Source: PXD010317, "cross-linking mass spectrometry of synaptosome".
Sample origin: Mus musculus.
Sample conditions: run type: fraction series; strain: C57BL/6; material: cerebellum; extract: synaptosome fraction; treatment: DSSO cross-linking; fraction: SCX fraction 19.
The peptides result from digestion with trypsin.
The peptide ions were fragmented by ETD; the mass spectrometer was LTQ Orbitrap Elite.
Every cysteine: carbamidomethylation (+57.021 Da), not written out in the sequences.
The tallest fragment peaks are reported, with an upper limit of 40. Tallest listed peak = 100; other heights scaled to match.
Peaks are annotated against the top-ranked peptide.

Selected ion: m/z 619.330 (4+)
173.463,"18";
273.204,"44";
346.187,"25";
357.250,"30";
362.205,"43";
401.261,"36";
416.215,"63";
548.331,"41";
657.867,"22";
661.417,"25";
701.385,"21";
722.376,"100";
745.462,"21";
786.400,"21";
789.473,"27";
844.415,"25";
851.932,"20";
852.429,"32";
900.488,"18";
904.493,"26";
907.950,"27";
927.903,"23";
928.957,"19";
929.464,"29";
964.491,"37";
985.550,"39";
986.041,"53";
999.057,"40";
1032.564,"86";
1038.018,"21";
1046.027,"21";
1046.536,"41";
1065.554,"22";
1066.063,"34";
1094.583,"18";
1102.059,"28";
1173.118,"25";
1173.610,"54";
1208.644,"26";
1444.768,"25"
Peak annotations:
273.204	c2+
346.187	z4+
362.205	y4+
401.261	c3+
548.331	c4+
657.867	c11++
661.417	c5+
701.385	c12++
722.376	z15++
786.400	z16++
789.473	c6+
900.488	c16++
904.493	c7+
907.950	z18++
964.491	z19++
985.550	c18++
1032.564	c8+
1038.018	z20++
1065.554	c19++
1066.063	c19++ 13C
1102.059	z21++
1173.118	c22++
1173.610	c22++ 13C
Candidate peptides:
1. VRQFLQDQKPGSLVADIGCGTGK (confidence 99%)
Modified residues: only the fixed ones
Molecular formula: C106H176N32O34S
Intensity explained: 62%
Protein match: Probable tRNA methyltransferase 9B (Trmt9b, Q80WQ4)